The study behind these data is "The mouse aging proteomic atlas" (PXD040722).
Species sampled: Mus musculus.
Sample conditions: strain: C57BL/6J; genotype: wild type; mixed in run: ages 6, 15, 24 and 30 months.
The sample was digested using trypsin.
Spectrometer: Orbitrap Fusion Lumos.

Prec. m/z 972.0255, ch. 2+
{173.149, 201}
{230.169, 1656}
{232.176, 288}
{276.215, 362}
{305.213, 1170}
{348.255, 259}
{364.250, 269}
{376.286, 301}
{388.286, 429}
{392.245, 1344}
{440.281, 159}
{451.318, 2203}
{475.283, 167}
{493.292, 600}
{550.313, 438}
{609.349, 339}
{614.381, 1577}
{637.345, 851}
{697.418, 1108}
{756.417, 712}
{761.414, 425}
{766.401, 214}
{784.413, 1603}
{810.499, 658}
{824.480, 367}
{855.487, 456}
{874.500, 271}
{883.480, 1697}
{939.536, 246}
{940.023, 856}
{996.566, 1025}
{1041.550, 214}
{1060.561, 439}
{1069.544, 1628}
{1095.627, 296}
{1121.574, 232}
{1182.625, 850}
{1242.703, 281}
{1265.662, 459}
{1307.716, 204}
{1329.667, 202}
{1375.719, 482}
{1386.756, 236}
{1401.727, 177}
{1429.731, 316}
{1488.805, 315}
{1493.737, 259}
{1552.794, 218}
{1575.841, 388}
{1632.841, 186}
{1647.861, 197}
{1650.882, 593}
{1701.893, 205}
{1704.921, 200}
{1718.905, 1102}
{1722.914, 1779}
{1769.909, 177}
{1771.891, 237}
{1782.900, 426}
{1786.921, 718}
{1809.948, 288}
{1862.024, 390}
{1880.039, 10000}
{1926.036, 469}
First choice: (+304.21)-STGSFVGELM(+15.99)YK(+304.21) 0.99
Monoisotopic mass: 1942.0367 Da
Explained intensity: 50%
Bond coverage: 10 of 11
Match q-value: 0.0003
Protein match: Electrogenic aspartate/glutamate antiporter SLC25A13, mitochondrial (Slc25a13, Q9QXX4)
Precursor neutral mass: 1942.036 Da
Order not fixed by the main ion series: G7-E8
Fragment matches: y1 (451.318); b6 (883.480); b8 (1069.544); b5 (784.413); y2 (614.381); b1 (392.245); intact tag (305.213); y3-CH4SO (697.418); y6-CH4SO (996.566); precursor-CH4SO 2+ (940.023); b4 (637.345); b9 (1182.625); a5 (756.417); y4-CH4SO (810.499); b2 (493.292); y9-H2O (1375.719); b10-CH4SO (1265.662); a6 (855.487); y6 (1060.561); b3 (550.313); y3 (761.414); a4 (609.349); y7-CH4SO (1095.627); y8-CH4SO (1242.703); y4 (874.500); a1 (364.250); y10-CH4SO (1386.756); b5-H2O (766.401); a8 (1041.550); b10 (1329.667); b2-H2O (475.283)